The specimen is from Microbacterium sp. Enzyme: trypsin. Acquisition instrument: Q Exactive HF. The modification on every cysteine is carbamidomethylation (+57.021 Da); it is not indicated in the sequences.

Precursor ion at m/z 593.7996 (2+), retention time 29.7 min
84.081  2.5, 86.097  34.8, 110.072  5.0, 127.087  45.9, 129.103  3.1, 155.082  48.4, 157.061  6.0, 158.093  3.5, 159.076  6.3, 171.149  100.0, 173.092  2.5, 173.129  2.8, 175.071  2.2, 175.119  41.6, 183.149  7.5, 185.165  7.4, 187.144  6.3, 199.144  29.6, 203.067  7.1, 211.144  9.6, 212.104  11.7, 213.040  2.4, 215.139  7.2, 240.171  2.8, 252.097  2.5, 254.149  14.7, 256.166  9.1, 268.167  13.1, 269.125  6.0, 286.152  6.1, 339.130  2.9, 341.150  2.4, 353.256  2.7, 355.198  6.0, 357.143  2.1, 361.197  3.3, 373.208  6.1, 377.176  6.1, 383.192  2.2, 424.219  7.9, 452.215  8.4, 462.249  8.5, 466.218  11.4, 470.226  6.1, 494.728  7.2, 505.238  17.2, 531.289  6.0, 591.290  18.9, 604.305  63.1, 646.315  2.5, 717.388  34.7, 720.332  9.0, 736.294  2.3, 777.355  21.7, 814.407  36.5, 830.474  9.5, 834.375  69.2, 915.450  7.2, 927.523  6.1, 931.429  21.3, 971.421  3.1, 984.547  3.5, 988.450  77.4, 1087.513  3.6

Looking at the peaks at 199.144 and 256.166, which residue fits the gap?
gap=57.022; residue=glycine (G); residue mass=57.021

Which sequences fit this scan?
VVGPGGEETWR (very high)

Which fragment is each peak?
mz,ion
171.149,a2
988.450,y9
834.375,y7
155.082,internal-GP
127.087,internal-GP-CO
175.119,y1
199.144,b2
777.355,y6
931.429,y8
591.290,y4
254.149,internal-VGP
212.104,internal-GPG
466.218,y8++
256.166,b3
720.332,y5
462.249,y3
494.728,y9++
269.125,internal-GPGG
1087.513,y10
158.093,y1-NH3
361.197,y2
971.421,y9-NH3

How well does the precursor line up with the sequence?
The calculated m/z equals 593.7962; accordingly, the error equals +5.7 ppm.

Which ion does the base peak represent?
m/z 171.149, ion a2, the first 2 residues (VV), charge 1+, minus CO.